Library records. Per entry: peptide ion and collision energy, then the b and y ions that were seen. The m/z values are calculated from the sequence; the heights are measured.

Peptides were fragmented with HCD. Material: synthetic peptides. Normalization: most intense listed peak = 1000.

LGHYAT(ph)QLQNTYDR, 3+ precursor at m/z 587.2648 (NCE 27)
175.119 : 140 = y1
277.632 : 20 = y4^2
290.146 : 80 = y2
308.172 : 50 = b3
334.654 : 20 = y5^2
398.683 : 90 = y6^2
453.209 : 190 = y3
455.225 : 20 = y7^2
471.235 : 50 = b4
482.718 : 30 = b8^2
542.272 : 120 = b5
554.257 : 280 = y4
668.300 : 1000 = y5
796.358 : 540 = y6
851.345 : 170 = b7
909.442 : 130 = y7
964.429 : 110 = b8

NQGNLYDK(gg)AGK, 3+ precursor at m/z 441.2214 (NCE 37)
147.113 : 480 = y1
204.134 : 750 = y2
243.109 : 460 = b2
275.171 : 1000 = y3
300.130 : 170 = b3
414.173 : 360 = b4
517.309 : 490 = y4
527.257 : 210 = b5
632.336 : 960 = y5
795.400 : 280 = y6

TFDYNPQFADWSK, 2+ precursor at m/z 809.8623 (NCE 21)
147.113 : 30 = y1
234.145 : 70 = y2
249.123 : 190 = b2
364.150 : 320 = b3
420.224 : 70 = y3
489.738 : 40 = y8^2
527.214 : 100 = b4
535.251 : 100 = y4
546.759 : 30 = y9^2
606.288 : 110 = y5
641.257 : 270 = b5
685.804 : 30 = y11^2
738.309 : 20 = b6
753.357 : 110 = y6
759.338 : 20 = y12^2
866.368 : 20 = b7
881.415 : 30 = y7
978.468 : 1000 = y8
1013.436 : 30 = b8
1084.473 : 20 = b9
1092.511 : 300 = y9
1199.500 : 20 = b10
1255.574 : 120 = y10
1370.601 : 260 = y11
1385.580 : 20 = b11

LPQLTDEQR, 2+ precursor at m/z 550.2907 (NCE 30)
175.119 : 100 = y1
211.144 : 70 = b2
303.178 : 80 = y2
339.203 : 110 = b3
432.220 : 70 = y3
445.222 : 20 = y7^2
452.287 : 40 = b4
493.749 : 1000 = y8^2
547.247 : 60 = y4
648.295 : 250 = y5
668.361 : 10 = b6
761.379 : 310 = y6
889.437 : 220 = y7
986.490 : 70 = y8

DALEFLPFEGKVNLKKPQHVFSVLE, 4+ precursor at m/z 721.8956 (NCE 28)
148.060 : 1000 = y1
187.071 : 786 = b2
261.145 : 714 = y2
300.155 : 571 = b3
429.198 : 357 = b4
528.280 : 71 = y9^2
576.266 : 214 = b5
689.350 : 143 = b6
700.393 : 214 = y18^3
732.744 : 857 = y19^3
764.423 : 71 = b20^3
770.439 : 428 = y20^3
813.446 : 286 = b21^3
819.472 : 357 = y14^2
862.476 : 428 = y22^3
875.479 : 286 = b23^3
900.170 : 143 = y23^3
1098.612 : 500 = y19^2
1155.154 : 143 = y20^2

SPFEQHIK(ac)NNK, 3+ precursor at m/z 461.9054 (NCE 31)
147.113 : 150 = y1
185.092 : 210 = b2
261.156 : 120 = y2
375.199 : 150 = y3
398.227 : 150 = y6^2
526.778 : 190 = y8^2
545.304 : 710 = y4
600.312 : 1000 = y9^2
648.838 : 120 = y10^2
658.388 : 340 = y5
795.447 : 270 = y6
923.506 : 80 = y7